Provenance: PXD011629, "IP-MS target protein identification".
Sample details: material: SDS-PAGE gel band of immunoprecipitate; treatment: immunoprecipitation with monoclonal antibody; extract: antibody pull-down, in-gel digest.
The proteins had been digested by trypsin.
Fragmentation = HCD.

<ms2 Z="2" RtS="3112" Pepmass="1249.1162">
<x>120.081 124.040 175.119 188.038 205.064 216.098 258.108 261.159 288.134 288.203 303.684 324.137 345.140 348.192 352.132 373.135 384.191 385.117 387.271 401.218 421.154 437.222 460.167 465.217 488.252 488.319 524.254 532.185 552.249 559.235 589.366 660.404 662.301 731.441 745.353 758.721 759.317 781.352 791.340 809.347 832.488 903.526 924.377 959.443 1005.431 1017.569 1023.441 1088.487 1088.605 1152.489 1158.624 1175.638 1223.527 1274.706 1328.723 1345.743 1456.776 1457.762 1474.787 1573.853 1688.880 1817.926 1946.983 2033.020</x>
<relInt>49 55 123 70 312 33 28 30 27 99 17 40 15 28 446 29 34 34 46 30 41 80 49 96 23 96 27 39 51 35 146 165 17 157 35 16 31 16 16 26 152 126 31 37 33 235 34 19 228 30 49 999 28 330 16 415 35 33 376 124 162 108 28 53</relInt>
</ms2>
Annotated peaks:
175.12 → y1
288.20 → y2
387.27 → y3
488.32 → y4
589.37 → y5
660.40 → y6
731.44 → y7
832.49 → y8
903.53 → y9
1017.57 → y10
1088.61 → y11
1175.64 → y12
1274.71 → y13
1345.74 → y14
1474.79 → y15
1573.85 → y16
1688.88 → y17
1817.93 → y18
2033.02 → y20
205.06 → b2
352.13 → b3
465.22 → b4
552.25 → b5
809.35 → b7
924.38 → b8
1023.44 → b9
1152.49 → b10
1223.53 → b11
1328.72 → y14-NH3
1456.78 → y15-H2O
1457.76 → y15-NH3
288.13 → b3-CH4SO
401.22 → b4-CH4SO
488.25 → b5-CH4SO
662.30 → b6-H2O
745.35 → b7-CH4SO
791.34 → b7-H2O
959.44 → b9-CH4SO
1005.43 → b9-H2O
1088.49 → b10-CH4SO
324.14 → a3
437.22 → a4
524.25 → a5
781.35 → a7
216.10 → int(SQ)
258.11 → int(QE)
261.16 → int(FL)
345.14 → int(SQE)
348.19 → int(FLS)
373.14 → int(QED)
460.17 → int(SQED)
120.08 → imm F
Match: GM(ox)FLSQEDVEAVSANATAATTVLR
Confidence: confident, 99%
Close rivals: none in contention
Modified residues: oxidation on M2
Formula: C105H173N29O39S
Precursor mass error: +0.5 ppm
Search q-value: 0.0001
Source protein: REST corepressor 1 (RCOR1, Q9UKL0)
Location: 316-339
Order taken from the database: G1-M2